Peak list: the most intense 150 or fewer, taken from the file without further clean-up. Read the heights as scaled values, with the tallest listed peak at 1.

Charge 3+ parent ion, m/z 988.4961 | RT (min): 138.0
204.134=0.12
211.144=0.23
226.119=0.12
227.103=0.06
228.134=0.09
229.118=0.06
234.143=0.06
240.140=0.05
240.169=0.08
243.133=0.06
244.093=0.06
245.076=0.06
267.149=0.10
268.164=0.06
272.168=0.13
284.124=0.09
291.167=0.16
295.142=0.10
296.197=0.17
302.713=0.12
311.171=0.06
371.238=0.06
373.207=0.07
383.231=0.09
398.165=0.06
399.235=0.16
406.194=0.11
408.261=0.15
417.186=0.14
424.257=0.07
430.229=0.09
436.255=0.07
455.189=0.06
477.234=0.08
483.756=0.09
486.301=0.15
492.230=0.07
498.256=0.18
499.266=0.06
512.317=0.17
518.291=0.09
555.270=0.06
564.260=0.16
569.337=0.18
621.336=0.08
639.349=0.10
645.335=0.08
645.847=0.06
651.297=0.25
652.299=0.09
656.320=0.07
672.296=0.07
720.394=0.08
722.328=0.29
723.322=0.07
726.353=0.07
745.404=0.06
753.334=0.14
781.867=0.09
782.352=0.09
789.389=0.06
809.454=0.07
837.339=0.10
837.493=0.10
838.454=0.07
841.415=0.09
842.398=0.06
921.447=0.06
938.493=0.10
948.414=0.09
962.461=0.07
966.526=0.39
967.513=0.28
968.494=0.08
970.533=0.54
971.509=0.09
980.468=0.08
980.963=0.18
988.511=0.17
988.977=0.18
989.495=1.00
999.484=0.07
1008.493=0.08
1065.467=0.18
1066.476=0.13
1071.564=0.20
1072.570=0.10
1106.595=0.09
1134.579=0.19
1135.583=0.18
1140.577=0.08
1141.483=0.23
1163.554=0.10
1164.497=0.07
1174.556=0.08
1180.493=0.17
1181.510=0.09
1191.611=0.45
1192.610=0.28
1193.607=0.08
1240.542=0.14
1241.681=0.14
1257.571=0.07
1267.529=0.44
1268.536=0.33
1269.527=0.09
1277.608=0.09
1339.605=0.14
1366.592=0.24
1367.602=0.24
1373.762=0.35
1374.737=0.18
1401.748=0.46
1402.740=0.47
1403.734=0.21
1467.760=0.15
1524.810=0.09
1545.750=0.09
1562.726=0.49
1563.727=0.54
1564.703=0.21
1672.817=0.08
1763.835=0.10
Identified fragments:
204.134	y2 +GK
291.167	y3 +S
406.194	y4 +D
477.234	y5 +A
564.260	y6 +S
651.297	y7 +S
722.328	y8 +A
1065.467	y11 +VED
1180.493	y12 +D
1267.529	y13 +S
1366.592	y14 +V
1562.726	y16 +PV
781.867	y16++
999.484	y21++
399.235	b3 +RLE
512.317	b4 +I
569.337	b5 +G
483.756	b9++
1134.579	b11 +PA
1191.611	b12 +G
1401.748	b14 +PL
371.238	a3
1106.595	a11
1373.762	a14
226.119	internal PAG
268.164	internal IGP
296.197	internal PVV
383.231	internal PVVS
398.165	internal PGNE
436.255	internal PAGPL
498.256	internal PVVSD
652.299	y7 M+1
1066.476	y11 M+1
1135.583	b11 M+1
1192.610	b12 M+1
1193.607	b12 M+2
1268.536	y13 M+1
1367.602	y14 M+1
1402.740	b14 M+1
1403.734	b14 M+2
1563.727	y16 M+1
Proposed peptides: {"RLEIGPGNEPAGPLPVVSDVEDASSADSGK": "firm, 99%"}
Error: +4.9 ppm; Matched intensity: 46%; From protein: TPR_REGION domain-containing protein (CELE_D2005.4, Q93410); Position in protein: 552-581
Likely also present: FFGTGPEGLTPQQVETLR (2+, m/z 989.01): b2 295.142, y4 518.291, y8 970.533, y11 1241.681, y14 1524.810

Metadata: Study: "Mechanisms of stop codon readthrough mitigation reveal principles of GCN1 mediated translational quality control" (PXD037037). Species listed for the study: Caenorhabditis elegans and Homo sapiens. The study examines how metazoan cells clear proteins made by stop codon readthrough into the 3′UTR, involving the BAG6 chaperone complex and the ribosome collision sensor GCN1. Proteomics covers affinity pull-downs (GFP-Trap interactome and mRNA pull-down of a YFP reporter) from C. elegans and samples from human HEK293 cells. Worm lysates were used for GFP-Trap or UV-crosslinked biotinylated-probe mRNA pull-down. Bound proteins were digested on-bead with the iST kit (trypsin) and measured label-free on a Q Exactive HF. The protein sample was treated with trypsin for digestion. Mass spectrometer Q Exactive HF, fragmentation HCD.